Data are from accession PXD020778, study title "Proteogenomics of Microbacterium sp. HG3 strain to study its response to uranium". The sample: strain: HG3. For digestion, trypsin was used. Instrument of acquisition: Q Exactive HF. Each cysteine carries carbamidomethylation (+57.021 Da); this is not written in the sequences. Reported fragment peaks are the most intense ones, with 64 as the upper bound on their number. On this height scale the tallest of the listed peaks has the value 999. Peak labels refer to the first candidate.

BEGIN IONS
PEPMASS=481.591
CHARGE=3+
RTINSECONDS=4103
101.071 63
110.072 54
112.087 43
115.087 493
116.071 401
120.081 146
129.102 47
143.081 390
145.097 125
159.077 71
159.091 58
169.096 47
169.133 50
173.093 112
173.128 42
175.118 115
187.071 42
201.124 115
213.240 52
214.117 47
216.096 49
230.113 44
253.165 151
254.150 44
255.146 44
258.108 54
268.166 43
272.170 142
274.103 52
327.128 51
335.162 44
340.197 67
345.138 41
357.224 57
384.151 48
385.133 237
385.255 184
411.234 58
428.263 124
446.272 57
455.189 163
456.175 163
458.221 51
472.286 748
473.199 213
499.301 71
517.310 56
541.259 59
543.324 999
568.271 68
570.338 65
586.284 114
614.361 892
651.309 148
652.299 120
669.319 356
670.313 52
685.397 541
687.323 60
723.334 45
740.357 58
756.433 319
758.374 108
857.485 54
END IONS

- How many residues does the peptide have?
  Residues: 15.

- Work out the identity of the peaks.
  y1 +P	116.071
y2 +R	272.170
y3 +L	385.255
y4 +S	472.286
y5 +A	543.324
y6 +A	614.361
y7 +A	685.397
y8 +A	756.433
y9 +T	857.485
b2 +QS	216.096
b5 +ADA	473.199
b6 +L	586.284
b7 +T	687.323
b8 +A	758.374
y2-NH3	255.146
b4-H2O	384.151
b4-NH3	385.133
b5-H2O	455.189
b5-NH3	456.175
b6-H2O	568.271
b7-H2O	669.319
b7-NH3	670.313
b8-H2O	740.357
a1	101.071
internal AA-CO	115.087
internal AA	143.081
internal TA-CO	145.097
internal SA	159.077
internal TA	173.093
internal SL-CO	173.128
internal AD	187.071
internal SL	201.124
internal AAA	214.117
internal AAS	230.113
internal ADA	258.108
internal SAD	274.103
internal SADA	345.138
internal SLR	357.224
internal ASLR	428.263
immonium R-NH3	112.087

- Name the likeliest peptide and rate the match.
  QSADALTAAAASLRP
Reliability: very high

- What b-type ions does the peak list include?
  b2, b5, b6, b7 and b8.

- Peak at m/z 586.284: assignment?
  It is b6 at m/z 586.284: the first 6 residues (QSADAL), charge 1+.

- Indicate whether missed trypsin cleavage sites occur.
  No missed cleavages.

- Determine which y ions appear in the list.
  y1, y2, y3, y4, y5, y6, y7, y8 and y9.